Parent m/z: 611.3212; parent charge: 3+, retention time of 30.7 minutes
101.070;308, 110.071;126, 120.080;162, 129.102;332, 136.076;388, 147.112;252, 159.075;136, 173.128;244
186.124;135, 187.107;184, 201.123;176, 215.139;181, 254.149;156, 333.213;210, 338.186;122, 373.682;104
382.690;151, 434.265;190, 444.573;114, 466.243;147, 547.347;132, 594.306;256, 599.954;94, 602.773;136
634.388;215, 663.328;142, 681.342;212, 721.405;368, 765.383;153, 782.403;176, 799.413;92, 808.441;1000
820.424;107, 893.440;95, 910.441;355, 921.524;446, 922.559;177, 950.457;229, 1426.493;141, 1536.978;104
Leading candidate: SLHQQSTQLSSSLTSVK with an M+1 precursor
Confidence in the match: 90%
PTMs: none
Theoretical neutral mass: 1829.9483 Da
Bond coverage: 13 of 16
From protein: Prominin-1 (PROM1, O43490)
Position in protein: 279-295
Organism: Homo sapiens
Residues whose order the peaks leave open: S1-L2, T7-Q8, S15-V16
Fragment ions:
- y8, 808.44
- y9, 921.52
- y7, 721.41
- b8, 910.44
- y1-18, 129.10
- imm Q, 101.07
- b5, 594.31
- y1, 147.11
- a2, 173.13
- y6, 634.39
- b6, 681.34
- y3, 333.21
- y4, 434.27
- internal SV, 187.11
- internal LT, 215.14
- b2, 201.12
- b7-18(2+), 382.69
- b4, 466.24
- b6-18, 663.33
- y5, 547.35
- imm H, 110.07
- b3, 338.19

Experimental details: The sample is from Homo sapiens. Proteins were proteolysed with trypsin. The method of fragmentation was HCD.